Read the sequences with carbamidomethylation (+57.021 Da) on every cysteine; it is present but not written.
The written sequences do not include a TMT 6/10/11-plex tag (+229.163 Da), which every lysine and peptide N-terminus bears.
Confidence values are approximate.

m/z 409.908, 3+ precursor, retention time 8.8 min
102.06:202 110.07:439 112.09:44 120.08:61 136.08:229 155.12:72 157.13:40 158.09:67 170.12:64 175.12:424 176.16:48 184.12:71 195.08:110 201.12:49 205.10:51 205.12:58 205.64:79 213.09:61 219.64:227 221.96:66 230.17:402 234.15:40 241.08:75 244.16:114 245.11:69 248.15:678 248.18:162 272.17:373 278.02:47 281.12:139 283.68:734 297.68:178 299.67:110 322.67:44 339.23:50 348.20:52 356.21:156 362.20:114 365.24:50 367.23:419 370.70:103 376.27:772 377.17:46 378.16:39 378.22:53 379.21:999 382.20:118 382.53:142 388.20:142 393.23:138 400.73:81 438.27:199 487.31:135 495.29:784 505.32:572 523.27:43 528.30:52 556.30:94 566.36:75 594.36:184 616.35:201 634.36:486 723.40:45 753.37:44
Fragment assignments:
* 102.06 = imm(E)
* 110.07 = imm(H)
* 184.12 = b1++
* 219.64 = b2++
* 230.17 = cleaved tag
* 244.16 = y2-H2O++
* 248.15 = b3++
* 297.68 = b4++
* 339.23 = a1
* 362.20 = b5++
* 367.23 = b1
* 376.27 = y1
* 438.27 = b2
* 487.31 = y2-H2O
* 495.29 = b3
* 505.32 = y2
* 566.36 = a4
* 594.36 = b4
* 616.35 = y3-H2O
* 634.36 = y3
* 723.40 = b5
Rank 1: HAGVEEK - almost certain
Formula: C48[13C]8H92N12[15N]2O16 | Theoretical neutral mass: 1226.7025 Da | Matched intensity: 53% | Backbone bonds with an ion: 6 of 6 | Observed mass: 1226.702 Da

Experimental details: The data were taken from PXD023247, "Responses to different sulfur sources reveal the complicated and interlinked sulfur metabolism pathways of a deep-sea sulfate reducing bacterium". The sample analysed here came from Oceanidesulfovibrio marinus. Sample conditions: run type: fraction series; strain: CS1; material: cells. The digest was prepared with trypsin. Which instrument and fragmentation? Q Exactive Plus and HCD.